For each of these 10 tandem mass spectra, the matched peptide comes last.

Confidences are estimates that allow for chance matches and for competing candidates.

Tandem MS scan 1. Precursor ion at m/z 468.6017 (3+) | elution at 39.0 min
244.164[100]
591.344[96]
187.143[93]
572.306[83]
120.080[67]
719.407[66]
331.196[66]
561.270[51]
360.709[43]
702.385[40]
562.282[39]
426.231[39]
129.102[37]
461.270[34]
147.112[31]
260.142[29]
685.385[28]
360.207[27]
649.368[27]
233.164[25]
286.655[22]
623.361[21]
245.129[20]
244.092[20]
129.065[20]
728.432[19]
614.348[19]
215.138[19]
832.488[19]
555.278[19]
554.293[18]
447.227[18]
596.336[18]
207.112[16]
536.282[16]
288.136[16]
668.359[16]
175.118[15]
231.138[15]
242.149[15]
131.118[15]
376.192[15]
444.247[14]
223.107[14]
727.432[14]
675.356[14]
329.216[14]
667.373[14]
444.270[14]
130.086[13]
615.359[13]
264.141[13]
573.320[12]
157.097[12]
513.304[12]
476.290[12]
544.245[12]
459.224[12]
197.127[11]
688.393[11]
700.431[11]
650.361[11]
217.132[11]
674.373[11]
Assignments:
* 120.080 = F immonium
* 129.102 = y1-H2O
* 130.086 = y1-NH3
* 147.112 = y1
* 157.097 = y3-H2O^2+
* 242.149 = internal QL
* 244.092 = internal N(+0.98)Q
* 244.164 = y2
* 286.655 = b5^2+
* 329.216 = b3
* 331.196 = y3
* 360.207 = y6^2+
* 426.231 = b4-H2O
* 444.247 = b4
* 554.293 = b5-H2O
* 555.278 = b5-NH3
* 572.306 = b5
* 591.344 = y5
* 667.373 = b6-H2O
* 668.359 = b6-NH3
* 685.385 = b6
* 702.385 = y6-NH3
* 719.407 = y6
* 832.488 = y7
Proposed sequence: KSLN(+0.98)QLQFLSPK - probable; alternatively KSLNQ(+0.98)LQFLSPK - unlikely
Error: +0.9 ppm

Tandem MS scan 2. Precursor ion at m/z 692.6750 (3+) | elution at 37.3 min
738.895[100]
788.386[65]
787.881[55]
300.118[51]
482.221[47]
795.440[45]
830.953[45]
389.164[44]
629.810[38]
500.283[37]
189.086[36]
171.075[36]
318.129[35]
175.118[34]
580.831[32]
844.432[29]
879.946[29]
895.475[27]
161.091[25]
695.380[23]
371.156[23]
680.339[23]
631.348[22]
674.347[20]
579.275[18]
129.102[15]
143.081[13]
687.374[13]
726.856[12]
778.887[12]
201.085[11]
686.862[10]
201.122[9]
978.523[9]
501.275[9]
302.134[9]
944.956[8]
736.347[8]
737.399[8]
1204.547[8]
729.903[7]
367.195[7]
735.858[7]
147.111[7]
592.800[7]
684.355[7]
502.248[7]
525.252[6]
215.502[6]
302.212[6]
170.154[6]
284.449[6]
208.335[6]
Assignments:
* 161.091 = a2
* 171.075 = b2-H2O
* 175.118 = y1
* 189.086 = b2
* 201.085 = internal EA
* 201.122 = internal LS
* 300.118 = b3-H2O
* 302.134 = internal TEA
* 318.129 = b3
* 371.156 = b4-H2O
* 389.164 = b4
* 500.283 = y4
* 502.248 = b5
* 580.831 = y11-H3PO4^2+
* 629.810 = y11^2+
* 631.348 = y12-H3PO4^2+
* 680.339 = y12^2+
* 695.380 = y13-H3PO4^2+
* 735.858 = y13-NH3^2+
* 737.399 = y7-H3PO4
* 738.895 = y14-H3PO4^2+
* 778.887 = y14-H2O^2+
* 787.881 = y14^2+
* 788.386 = y14^2+ iso1
* 795.440 = y15-H3PO4^2+
* 830.953 = y16-H3PO4^2+
* 844.432 = y15^2+
* 879.946 = y16^2+
* 895.475 = y17-H3PO4^2+
Proposed sequence: STEALSQTPLGRPAS(+79.97)PLDR - probable
Error: -0.8 ppm

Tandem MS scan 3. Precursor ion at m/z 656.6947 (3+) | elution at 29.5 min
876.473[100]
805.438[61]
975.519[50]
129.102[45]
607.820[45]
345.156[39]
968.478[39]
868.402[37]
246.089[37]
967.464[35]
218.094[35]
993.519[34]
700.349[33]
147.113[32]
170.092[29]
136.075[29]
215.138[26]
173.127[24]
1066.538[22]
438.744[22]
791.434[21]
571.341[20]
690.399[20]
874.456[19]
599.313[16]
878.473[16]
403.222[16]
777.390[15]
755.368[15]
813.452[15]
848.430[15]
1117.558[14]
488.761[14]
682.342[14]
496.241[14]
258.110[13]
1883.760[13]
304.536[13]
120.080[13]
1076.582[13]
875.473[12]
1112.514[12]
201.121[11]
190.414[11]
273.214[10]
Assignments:
* 129.102 = y1-H2O
* 136.075 = Y immonium
* 147.113 = y1
* 403.222 = y7^2+
* 438.744 = y8^2+
* 571.341 = b5
* 805.438 = y7
* 874.456 = b8-H2O
* 876.473 = y8
* 993.519 = b9
* 1076.582 = y10
Proposed sequence: KLDTIYGTTVAN(+0.98)SSQLKK - probable
Error: +2.4 ppm

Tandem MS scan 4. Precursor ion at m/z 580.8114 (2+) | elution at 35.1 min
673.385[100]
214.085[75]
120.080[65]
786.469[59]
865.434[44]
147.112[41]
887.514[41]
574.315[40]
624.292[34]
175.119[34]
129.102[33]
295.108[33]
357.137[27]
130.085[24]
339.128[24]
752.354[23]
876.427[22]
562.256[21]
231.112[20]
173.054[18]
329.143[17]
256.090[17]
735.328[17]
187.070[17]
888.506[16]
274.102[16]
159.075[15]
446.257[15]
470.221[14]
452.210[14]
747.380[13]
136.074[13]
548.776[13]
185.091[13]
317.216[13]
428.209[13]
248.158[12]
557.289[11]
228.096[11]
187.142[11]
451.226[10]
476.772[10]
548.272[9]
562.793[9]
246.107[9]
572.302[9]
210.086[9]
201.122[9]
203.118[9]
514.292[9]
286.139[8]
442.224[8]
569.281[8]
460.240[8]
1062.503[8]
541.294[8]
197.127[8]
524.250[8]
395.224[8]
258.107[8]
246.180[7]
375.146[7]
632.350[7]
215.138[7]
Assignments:
* 129.102 = y1-H2O
* 130.085 = y1-NH3
* 147.112 = y1
* 173.054 = b2
* 246.107 = a3
* 246.180 = y2
* 256.090 = b3-H2O
* 274.102 = b3
* 317.216 = y3
* 329.143 = internal QEA
* 357.137 = b4-H2O
* 375.146 = b4
* 428.209 = internal VQEA
* 446.257 = y4
* 470.221 = b5-H2O
* 514.292 = y10-H2O^2+
* 557.289 = y5-NH3
* 574.315 = y5
* 673.385 = y6
* 786.469 = y7
* 887.514 = y8
Proposed sequence: N(+0.98)GTTLVQEAVK - confident
Error: -0.2 ppm

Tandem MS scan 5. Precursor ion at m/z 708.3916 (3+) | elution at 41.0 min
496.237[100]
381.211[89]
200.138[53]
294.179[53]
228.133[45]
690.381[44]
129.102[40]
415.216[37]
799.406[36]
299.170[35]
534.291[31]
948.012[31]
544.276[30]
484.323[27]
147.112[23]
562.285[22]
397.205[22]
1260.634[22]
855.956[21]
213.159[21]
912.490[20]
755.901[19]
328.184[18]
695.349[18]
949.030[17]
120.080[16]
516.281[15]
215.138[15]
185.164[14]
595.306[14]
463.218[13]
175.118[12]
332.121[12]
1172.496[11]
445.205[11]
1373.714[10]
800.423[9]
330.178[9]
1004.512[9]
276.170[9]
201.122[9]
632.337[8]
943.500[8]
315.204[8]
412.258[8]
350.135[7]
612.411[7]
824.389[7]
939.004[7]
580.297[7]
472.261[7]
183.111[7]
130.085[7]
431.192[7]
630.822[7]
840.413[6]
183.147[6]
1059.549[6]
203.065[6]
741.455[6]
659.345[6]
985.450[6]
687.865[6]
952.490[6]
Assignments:
* 175.118 = y1
* 200.138 = a2
* 228.133 = b2
* 299.170 = b3
* 412.258 = b4
* 472.261 = y8^2+
* 484.323 = y4
* 580.297 = y10^2+
* 612.411 = y5
* 630.822 = y11^2+
* 741.455 = y6
* 755.901 = y13^2+
* 799.406 = y14^2+
* 855.956 = y15^2+
* 912.490 = y16^2+
* 939.004 = y17-H2O^2+
* 948.012 = y17^2+
* 1260.634 = y11
* 1373.714 = y12
Proposed sequence: NLALISHITTDSDEKPVLR at M+1 - confident

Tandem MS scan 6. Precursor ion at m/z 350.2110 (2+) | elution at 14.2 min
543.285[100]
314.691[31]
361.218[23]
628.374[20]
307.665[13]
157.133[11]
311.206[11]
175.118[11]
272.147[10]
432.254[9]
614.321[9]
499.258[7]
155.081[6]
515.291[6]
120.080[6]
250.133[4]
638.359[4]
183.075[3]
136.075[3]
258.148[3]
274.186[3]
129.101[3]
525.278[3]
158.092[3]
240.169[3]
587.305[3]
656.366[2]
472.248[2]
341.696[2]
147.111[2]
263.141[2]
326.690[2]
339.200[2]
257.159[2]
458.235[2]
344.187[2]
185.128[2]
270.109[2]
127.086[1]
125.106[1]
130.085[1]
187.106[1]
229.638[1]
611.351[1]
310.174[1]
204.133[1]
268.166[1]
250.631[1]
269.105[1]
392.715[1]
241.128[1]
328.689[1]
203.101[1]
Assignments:
* 157.133 = a2
* 158.092 = y1-NH3
* 175.118 = y1
* 185.128 = b2
* 240.169 = a3
* 257.159 = y2-NH3
* 258.148 = y5^2+
* 268.166 = b3
* 274.186 = y2
* 311.206 = a4
* 314.691 = y6^2+
* 339.200 = b4
* 341.696 = precursor-NH3^2+
* 344.187 = y3-NH3
* 361.218 = y3
* 432.254 = y4
* 515.291 = y5
* 611.351 = y6-NH3
* 628.374 = y6
Proposed sequence: AIT(-18.01)ASVR - probable
Error: -0.1 ppm

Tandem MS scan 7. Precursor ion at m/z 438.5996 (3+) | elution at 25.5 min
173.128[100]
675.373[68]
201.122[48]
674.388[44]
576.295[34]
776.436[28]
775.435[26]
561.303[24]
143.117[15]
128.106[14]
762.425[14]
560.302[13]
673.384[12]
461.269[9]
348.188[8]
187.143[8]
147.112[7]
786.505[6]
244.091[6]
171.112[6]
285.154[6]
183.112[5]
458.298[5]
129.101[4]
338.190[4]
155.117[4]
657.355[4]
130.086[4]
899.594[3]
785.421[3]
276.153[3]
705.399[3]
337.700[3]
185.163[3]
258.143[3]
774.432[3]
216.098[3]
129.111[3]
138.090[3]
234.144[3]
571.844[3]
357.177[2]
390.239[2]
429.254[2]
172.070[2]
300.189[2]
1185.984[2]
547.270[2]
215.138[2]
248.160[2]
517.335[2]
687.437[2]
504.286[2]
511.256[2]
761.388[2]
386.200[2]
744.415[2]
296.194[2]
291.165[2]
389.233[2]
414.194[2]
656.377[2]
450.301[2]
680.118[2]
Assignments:
* 129.101 = y1-H2O
* 130.086 = y1-NH3
* 143.117 = a2
* 147.112 = y1
* 171.112 = b2
* 248.160 = y2
* 285.154 = b3
* 386.200 = a4
* 414.194 = b4
* 450.301 = y8^2+
* 458.298 = y4
* 571.844 = y10^2+
* 687.437 = y6
* 786.505 = y7
* 899.594 = y8
Proposed sequence: AVNEIVTKPLTK at M+1 - probable

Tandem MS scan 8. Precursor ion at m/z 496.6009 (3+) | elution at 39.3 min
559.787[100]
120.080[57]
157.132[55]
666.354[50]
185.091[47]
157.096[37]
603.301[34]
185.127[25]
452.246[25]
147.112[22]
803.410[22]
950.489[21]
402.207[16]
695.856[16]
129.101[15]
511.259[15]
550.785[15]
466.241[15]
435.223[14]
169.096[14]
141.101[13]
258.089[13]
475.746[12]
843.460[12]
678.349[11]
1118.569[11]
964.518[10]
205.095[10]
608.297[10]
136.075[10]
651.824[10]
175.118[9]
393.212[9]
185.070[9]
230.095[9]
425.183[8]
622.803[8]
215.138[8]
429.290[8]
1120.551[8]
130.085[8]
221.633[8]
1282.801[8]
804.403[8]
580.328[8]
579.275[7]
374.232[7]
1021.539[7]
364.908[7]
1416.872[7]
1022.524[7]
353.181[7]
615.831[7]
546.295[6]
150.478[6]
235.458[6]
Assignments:
* 120.080 = F immonium
* 141.101 = internal AP-CO
* 157.096 = internal PS-CO
* 157.132 = a2
* 169.096 = internal AP
* 175.118 = y1
* 185.091 = internal PS
* 185.127 = b2
* 353.181 = internal APSP
* 402.207 = y7^2+
* 466.241 = y4
* 475.746 = y8^2+
* 511.259 = y9^2+
* 550.785 = y10-H2O^2+
* 559.787 = y10^2+
* 603.301 = y11^2+
* 651.824 = y12^2+
* 666.354 = y6
* 678.349 = y13-H2O^2+
* 803.410 = y7
* 950.489 = y8
* 1021.539 = b10
* 1118.569 = y10
Proposed sequence: LAPSPAFHSLGSFR at M+1 - confident

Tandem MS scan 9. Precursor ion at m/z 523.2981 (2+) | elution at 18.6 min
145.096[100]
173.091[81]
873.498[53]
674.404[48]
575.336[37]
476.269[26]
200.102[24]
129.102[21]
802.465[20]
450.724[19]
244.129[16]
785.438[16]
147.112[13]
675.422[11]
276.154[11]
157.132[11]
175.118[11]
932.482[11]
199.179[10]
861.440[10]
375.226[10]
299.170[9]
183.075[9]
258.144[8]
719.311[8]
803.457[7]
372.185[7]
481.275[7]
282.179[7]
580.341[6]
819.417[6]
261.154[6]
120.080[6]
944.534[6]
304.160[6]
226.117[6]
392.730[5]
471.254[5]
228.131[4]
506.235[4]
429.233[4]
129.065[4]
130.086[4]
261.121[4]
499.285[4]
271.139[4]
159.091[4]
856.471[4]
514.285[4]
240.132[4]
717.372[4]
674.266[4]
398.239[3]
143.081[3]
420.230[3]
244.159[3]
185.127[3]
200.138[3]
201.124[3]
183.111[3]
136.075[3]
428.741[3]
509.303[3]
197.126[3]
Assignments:
* 129.102 = y1-H2O
* 130.086 = y1-NH3
* 143.081 = internal AA
* 145.096 = a2
* 147.112 = y1
* 173.091 = b2
* 183.111 = internal VT-H2O
* 200.102 = internal AQ
* 200.138 = internal QV-CO
* 201.124 = internal VT
* 226.117 = b3-H2O
* 228.131 = internal QV
* 244.129 = b3
* 258.144 = y2-H2O
* 271.139 = internal AAQ
* 276.154 = y2
* 299.170 = internal AQV
* 372.185 = b4
* 375.226 = y3
* 392.730 = y7-H2O^2+
* 398.239 = internal AQVV
* 428.741 = y8-NH3^2+
* 429.233 = internal VTVE
* 471.254 = b5
* 476.269 = y4
* 514.285 = precursor-H2O^2+
* 575.336 = y5
* 674.404 = y6
* 785.438 = y7-NH3
* 802.465 = y7
* 856.471 = y8-NH3
* 873.498 = y8
* 944.534 = y9
Proposed sequence: TAAQVVTVEK - confident
Error: +0.1 ppm

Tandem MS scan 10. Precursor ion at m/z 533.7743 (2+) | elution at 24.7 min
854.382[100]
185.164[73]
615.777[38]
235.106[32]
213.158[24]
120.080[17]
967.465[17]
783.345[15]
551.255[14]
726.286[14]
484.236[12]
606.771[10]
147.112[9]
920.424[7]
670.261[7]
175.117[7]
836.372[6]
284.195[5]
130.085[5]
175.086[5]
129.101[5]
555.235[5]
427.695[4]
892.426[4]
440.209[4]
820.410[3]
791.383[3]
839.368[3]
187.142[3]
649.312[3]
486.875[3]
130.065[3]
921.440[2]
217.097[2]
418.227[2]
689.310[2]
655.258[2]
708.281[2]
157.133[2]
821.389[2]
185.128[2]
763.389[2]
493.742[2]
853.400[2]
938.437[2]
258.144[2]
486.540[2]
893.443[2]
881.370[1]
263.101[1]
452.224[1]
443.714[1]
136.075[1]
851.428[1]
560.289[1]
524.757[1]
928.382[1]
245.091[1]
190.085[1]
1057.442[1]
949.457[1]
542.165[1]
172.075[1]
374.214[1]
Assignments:
* 129.101 = y1-H2O
* 130.085 = y1-NH3
* 147.112 = y1
* 157.133 = internal IA-CO
* 185.128 = internal IA
* 185.164 = a2
* 213.158 = b2
* 258.144 = y2-H2O
* 284.195 = b3
* 418.227 = y4
* 427.695 = y8^2+
* 484.236 = y9^2+
* 555.235 = y5
* 649.312 = b6
* 670.261 = y6
* 763.389 = a8
* 783.345 = y7
* 791.383 = b8
* 836.372 = y8-H2O
* 854.382 = y8
* 920.424 = b9
* 949.457 = y9-H2O
* 967.465 = y9
Proposed sequence: VIAIDDAAEK with a sodium ion in place of a proton (+21.982 Da) (unlocalised) - probable

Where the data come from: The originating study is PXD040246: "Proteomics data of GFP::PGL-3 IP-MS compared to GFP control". Taxonomy: Caenorhabditis elegans. The sample: material: embryos; treatment: heat stress (26 °C); extract: GFP-Trap immunoprecipitation. Cleavage enzyme: trypsin. Instrument: Orbitrap Exploris 480, HCD.